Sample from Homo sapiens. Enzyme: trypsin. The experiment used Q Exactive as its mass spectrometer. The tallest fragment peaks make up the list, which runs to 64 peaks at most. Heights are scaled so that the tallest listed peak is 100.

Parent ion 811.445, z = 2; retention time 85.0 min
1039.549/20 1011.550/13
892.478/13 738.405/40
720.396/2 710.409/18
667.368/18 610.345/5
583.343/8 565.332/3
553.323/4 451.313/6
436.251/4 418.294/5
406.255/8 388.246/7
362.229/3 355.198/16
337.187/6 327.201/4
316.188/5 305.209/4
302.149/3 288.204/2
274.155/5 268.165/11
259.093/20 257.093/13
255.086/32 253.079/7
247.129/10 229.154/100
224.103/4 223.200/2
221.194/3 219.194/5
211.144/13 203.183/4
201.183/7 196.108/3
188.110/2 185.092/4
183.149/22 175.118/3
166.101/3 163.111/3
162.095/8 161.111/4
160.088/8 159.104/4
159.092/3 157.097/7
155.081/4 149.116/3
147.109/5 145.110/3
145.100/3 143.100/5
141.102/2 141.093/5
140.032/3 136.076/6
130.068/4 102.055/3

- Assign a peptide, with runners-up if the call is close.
  [iTRAQ8plex]-TFGGAPGFPLGSPL
Confidence: almost certain

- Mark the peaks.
  int(PG) at 155.081, int(SP-CO) at 157.097, int(SP) at 185.092, y2-H2O at 211.144, y2 at 229.154, int(PLG) at 268.165, int(PGF) at 302.149, whole tag at 305.209, y3 at 316.188, y4-H2O at 355.198, b1 at 406.255, b2 at 553.323, y6-H2O at 565.332, y6 at 583.343, b3 at 610.345, b4 at 667.368, a5 at 710.409, b5-H2O at 720.396, b5 at 738.405, b7 at 892.478, a8 at 1011.550, b8 at 1039.549

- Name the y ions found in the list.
  y2, y3 and y6.

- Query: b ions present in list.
  b1, b2, b3, b4, b5, b7 and b8.

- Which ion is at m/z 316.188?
  The peak at m/z 316.188 belongs to y3, i.e. the last 3 residues (SPL), charge 1+.